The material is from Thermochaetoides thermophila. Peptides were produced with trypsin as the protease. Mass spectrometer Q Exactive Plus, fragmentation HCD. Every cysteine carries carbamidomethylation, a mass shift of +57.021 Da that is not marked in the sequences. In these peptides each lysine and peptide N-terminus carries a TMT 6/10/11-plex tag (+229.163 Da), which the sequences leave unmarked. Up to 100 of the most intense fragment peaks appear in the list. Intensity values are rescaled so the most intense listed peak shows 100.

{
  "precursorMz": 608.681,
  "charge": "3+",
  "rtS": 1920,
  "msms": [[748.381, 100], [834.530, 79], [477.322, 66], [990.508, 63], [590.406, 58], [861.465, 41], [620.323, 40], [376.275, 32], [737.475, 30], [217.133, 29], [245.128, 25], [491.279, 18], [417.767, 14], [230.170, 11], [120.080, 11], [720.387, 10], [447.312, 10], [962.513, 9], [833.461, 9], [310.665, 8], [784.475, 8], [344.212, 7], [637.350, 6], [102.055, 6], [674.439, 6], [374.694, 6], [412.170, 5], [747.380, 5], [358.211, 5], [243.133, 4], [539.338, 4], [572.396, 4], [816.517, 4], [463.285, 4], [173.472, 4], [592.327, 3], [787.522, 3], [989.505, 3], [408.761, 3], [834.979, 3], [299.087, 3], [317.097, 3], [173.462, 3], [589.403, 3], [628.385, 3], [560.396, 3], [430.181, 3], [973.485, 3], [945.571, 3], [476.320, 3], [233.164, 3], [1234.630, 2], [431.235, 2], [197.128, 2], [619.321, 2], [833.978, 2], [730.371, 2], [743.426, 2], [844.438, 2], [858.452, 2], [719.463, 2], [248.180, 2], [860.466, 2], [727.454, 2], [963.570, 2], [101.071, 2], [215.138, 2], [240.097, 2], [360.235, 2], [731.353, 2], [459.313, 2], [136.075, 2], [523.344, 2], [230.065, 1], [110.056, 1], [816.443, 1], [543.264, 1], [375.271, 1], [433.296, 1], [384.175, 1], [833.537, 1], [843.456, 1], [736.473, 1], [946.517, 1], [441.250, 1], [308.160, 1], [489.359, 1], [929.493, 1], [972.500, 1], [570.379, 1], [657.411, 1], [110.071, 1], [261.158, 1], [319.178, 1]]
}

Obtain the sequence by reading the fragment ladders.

The neutral mass calculated from the precursor m/z 608.681 and charge 3+ is 1823.021 Da.

Starting from water plus a proton (19.018), the y series reads from the C-terminus:
y1 376.275: +357.257 = K(+229.16)
y2 477.322: +101.047 = T
y3 590.406: +113.084 = L/I
y4 737.475: +147.069 = F
y5 834.530: +97.055 = P
y6 963.570: +129.040 = E
End of the y ladder to MH+: 860.46 = residues left unassigned

Here is the b series, read from the N-terminus and starting from a proton (1.007):
b1 344.212: +343.205 = N with the terminal +229.16
b2 491.279: +147.067 = F
b3 620.323: +129.044 = E
b4 748.381: +128.058 = Q
b5 861.465: +113.084 = L/I
b6 990.508: +129.043 = E
b8 1234.630: +244.122 = a gap consistent with F + P, or L/I + M
MH+ less water exceeds the last b ion by 571.39, corresponding to residues left unassigned

We match the spectrum to NFEQLEPFLTK, calculated mass 1823.023 Da. Telling L from I takes more than these masses.

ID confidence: confident
Assignments:
101.071  imm(Q)
102.055  imm(E)
120.080  imm(F)
197.128  int LT-H2O
215.138  int LT
217.133  int PF-CO
230.170  intact tag
233.164  int FL-CO
243.133  int LE
245.128  int PF
261.158  int FL
344.212  b1
358.211  int PFL
360.235  y4-H2O 2+
376.275  y1
408.761  y5-H2O 2+
417.767  y5 2+
459.313  y2-H2O
463.285  a2
477.322  y2
491.279  b2
572.396  y3-H2O
590.406  y3
592.327  a3
620.323  b3
719.463  y4-H2O
720.387  a4
730.371  b4-H2O
731.353  b4-NH3
737.475  y4
748.381  b4
816.517  y5-H2O
834.530  y5
843.456  b5-H2O
844.438  b5-NH3
861.465  b5
962.513  a6
963.570  y6
972.500  b6-H2O
973.485  b6-NH3
990.508  b6
1234.630  b8
Apparently also in the isolation window: ALVDVGLADGFYK (3+), giving y2 539.338, b4 628.385, b5 727.454, y4 743.426, b6 784.475, y5 858.452, y6 929.493